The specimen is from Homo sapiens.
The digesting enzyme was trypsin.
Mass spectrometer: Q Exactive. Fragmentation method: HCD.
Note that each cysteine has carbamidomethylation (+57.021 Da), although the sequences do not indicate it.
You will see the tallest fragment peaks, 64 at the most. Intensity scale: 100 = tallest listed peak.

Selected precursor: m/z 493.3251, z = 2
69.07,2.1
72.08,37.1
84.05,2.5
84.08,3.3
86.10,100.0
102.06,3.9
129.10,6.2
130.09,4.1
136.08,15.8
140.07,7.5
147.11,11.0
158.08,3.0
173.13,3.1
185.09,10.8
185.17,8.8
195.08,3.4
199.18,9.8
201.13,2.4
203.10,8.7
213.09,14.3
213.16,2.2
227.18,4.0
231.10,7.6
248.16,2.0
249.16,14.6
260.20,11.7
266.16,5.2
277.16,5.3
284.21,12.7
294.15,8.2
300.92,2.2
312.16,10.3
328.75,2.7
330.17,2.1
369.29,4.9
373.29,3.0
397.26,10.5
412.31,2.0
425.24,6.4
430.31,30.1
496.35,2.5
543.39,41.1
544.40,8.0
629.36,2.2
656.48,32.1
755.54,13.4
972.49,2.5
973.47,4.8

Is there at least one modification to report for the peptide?
No, nothing to report.

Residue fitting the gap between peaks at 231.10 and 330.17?
A residue mass of 99.07, that of valine (V), matches the observed gap of 99.07.

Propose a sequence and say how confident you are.
ETVILGLLK
Estimated confidence: 99%

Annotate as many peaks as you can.
147.11 = y1, 260.20 = y2, 373.29 = y3, 430.31 = y4, 543.39 = y5, 656.48 = y6, 328.75 = y6^2+, 755.54 = y7, 231.10 = b2, 330.17 = b3, 129.10 = y1-H2O, 130.09 = y1-NH3, 213.09 = b2-H2O, 312.16 = b3-H2O, 425.24 = b4-H2O, 102.06 = a1, 203.10 = a2, 173.13 = int. TV-CO, 185.17 = int. VI-CO, 199.18 = int. IL-CO, 201.13 = int. TV, 213.16 = int. VI, 227.18 = int. IL, 72.08 = immonium V, 84.05 = immonium E-H2O, 84.08 = immonium K-NH3, 86.10 = immonium L/I

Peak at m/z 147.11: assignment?
m/z 147.11 corresponds to y1, i.e. the last residue (K), charge 1+.

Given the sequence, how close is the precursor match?
We calculate m/z 493.3182, so the error is +13.9 ppm.